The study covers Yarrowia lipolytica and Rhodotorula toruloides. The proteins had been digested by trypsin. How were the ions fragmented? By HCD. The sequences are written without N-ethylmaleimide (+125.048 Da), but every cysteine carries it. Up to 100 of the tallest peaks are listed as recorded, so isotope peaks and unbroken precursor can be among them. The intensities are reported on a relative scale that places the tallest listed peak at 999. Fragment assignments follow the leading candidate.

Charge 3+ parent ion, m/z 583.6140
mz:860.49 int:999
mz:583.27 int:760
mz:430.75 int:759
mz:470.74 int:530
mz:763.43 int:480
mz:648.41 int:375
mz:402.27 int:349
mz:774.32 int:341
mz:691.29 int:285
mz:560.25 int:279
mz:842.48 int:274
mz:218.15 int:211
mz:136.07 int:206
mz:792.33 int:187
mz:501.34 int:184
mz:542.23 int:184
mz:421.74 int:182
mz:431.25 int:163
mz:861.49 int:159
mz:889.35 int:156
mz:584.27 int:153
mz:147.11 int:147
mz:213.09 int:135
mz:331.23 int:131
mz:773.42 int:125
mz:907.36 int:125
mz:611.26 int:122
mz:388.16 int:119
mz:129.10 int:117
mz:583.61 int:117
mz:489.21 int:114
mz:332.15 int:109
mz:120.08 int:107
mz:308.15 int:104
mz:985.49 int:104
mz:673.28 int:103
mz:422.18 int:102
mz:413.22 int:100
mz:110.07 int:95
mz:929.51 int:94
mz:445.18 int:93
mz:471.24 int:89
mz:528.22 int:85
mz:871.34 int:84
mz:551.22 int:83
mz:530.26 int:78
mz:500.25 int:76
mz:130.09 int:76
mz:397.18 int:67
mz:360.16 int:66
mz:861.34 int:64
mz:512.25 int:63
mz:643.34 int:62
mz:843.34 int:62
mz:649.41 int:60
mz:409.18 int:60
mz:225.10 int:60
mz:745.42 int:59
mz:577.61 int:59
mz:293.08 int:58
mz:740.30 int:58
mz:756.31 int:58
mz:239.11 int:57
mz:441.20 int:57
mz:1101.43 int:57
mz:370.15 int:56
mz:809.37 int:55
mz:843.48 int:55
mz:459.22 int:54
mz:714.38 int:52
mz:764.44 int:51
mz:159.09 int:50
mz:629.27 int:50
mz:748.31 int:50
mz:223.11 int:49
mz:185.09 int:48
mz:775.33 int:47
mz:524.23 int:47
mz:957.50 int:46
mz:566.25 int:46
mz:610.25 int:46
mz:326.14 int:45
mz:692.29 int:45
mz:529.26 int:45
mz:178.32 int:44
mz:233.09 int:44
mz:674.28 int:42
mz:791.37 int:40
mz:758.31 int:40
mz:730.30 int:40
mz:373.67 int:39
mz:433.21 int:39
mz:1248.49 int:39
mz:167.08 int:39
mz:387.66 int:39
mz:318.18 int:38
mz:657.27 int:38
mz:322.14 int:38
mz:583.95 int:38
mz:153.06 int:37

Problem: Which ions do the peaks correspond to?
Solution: 110.07 is immonium H, 120.08 is immonium F, 129.10 is y1-H2O, 130.09 is y1-NH3, 136.07 is immonium Y, 147.11 is y1, 185.09 is internal PD-CO, 213.09 is internal PD, 218.15 is y2, 223.11 is a2, 225.10 is internal SH, 233.09 is b2-H2O, 239.11 is internal HT, 318.18 is internal FVA, 331.23 is y3, 360.16 is internal PDF, 370.15 is b3-H2O, 387.66 is b7-H2O^2, 388.16 is b3, 402.27 is y4, 421.74 is y8-H2O^2, 430.75 is y8^2, 431.25 is y8^2 M+1, 433.21 is internal DFVA, 445.18 is b8^2, 459.22 is internal PDFV, 470.74 is y9-NH3^2, 471.24 is y9-NH3^2 M+1, 489.21 is b4, 500.25 is y14^3, 501.34 is y5, 529.26 is y15^3, 530.26 is internal PDFVA, 542.23 is b5-H2O, 551.22 is b10^2, 560.25 is b5, 577.61 is parent-H2O^3, 583.61 is parent^3, 583.95 is parent^3 M+1, 643.34 is internal PDFVAL, 648.41 is y6, 649.41 is y6 M+1, 673.28 is b6-H2O, 674.28 is b6-H2O M+1, 691.29 is b6, 692.29 is b6 M+1, 745.42 is y7-H2O, 763.43 is y7, 764.44 is y7 M+1, 774.32 is b7-H2O, 775.33 is b7-H2O M+1, 792.33 is b7, 842.48 is y8-H2O, 843.48 is y8-H2O M+1, 860.49 is y8, 861.49 is y8 M+1, 871.34 is b8-H2O, 889.35 is b8, 957.50 is y9, 1101.43 is b10, 1248.49 is b11

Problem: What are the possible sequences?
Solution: {"YSHTAMTN(-17.03)PDFVALAK": "90%"}